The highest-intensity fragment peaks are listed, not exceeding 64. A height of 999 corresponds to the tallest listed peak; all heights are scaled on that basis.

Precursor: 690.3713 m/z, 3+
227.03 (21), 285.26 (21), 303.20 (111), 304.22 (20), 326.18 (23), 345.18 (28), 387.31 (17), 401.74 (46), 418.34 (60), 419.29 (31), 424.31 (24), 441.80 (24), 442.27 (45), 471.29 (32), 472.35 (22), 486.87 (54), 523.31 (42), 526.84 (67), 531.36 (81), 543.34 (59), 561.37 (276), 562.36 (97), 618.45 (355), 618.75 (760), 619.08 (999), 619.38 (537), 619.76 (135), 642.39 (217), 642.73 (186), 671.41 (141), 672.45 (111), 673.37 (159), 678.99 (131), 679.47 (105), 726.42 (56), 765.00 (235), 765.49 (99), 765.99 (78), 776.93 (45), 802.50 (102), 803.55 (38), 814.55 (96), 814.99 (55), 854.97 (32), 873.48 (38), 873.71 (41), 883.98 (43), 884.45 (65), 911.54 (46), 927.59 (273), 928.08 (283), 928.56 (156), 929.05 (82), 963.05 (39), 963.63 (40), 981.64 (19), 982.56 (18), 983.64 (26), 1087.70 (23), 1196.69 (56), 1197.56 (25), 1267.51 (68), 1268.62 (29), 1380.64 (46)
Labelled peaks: 303.20 y2, 345.18 y6^2+, 401.74 y7^2+, 418.34 y3, 424.31 b5-H2O, 442.27 b5, 486.87 y9^2+, 523.31 b6-H2O, 531.36 y4, 618.45 y5, 619.08 y17^3+, 642.73 y18^3+, 671.41 y6-H2O or y19^3+, 678.99 y12^2+, 726.42 b15^2+, 765.00 y14^2+, 802.50 y7, 803.55 y7 isotope, 814.55 y15^2+, 873.48 y8, 883.98 b18^2+, 927.59 y17^2+, 963.05 y18^2+, 982.56 b10, 1087.70 y10, 1196.69 b12, 1197.56 b12 isotope, 1267.51 b13, 1268.62 b13 isotope, 1380.64 b14
Hits: {"GSAPEVGDRIDVAIASIDRK": 0.99}
Monoisotopic mass: 2068.0913 Da
Error: +0.4 ppm
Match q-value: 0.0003
Source protein: 30S ribosomal protein S1 (BAE27_06585, A0A1E7YN56)
Species: Acidithiobacillus caldus

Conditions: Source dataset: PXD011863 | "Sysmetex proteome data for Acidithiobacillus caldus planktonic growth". Species: Acidithiobacillus caldus. Conditions of this sample: material: planktonic cells. The digestion used trypsin. Acquired on LTQ Orbitrap Elite. Low-resolution MS/MS; allow 0.5 m/z on fragment masses.